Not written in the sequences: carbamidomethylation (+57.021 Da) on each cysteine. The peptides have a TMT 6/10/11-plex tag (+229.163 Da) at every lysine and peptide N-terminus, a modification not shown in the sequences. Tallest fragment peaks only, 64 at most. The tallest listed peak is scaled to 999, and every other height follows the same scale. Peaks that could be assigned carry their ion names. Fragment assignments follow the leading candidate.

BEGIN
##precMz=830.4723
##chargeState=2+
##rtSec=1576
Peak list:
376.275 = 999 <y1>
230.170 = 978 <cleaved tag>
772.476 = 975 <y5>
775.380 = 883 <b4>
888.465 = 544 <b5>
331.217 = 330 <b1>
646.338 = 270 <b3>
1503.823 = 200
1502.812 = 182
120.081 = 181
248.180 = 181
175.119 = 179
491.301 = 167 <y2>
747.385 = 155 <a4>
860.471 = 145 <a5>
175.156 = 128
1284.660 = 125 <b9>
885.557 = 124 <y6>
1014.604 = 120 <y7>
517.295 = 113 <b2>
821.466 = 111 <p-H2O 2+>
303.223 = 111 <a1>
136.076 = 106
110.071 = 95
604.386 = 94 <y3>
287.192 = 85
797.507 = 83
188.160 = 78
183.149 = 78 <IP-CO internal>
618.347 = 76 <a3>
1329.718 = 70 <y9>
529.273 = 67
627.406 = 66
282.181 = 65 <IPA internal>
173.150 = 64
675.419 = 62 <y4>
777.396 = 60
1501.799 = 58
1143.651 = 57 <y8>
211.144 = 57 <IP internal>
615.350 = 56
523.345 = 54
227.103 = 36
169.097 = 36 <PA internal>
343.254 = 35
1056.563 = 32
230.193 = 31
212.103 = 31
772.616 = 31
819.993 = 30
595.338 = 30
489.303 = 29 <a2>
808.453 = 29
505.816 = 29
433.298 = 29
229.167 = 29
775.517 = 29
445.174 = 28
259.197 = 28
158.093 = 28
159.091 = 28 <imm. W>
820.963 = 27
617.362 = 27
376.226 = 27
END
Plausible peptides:
* TWEEIPALDK: confident
Calculated monoisotopic mass: 1658.9285 Da
Precursor mass error: +0.9 ppm
Bond coverage: 9 of 9
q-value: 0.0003
Order not shown by the fragments: none

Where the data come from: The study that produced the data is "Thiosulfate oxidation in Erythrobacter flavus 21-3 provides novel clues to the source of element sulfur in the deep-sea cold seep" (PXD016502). Sample organism: Qipengyuania flava. Cells lysed in 8 M urea with sonication, reduced, alkylated and digested with trypsin; TMT labelled; high-pH reversed-phase fractionation into 18 fractions; nanoLC-MS/MS on a Q Exactive Plus with an EASY-nLC 1000. Cleaved with trypsin. Instrument: Q Exactive Plus; fragmentation: HCD.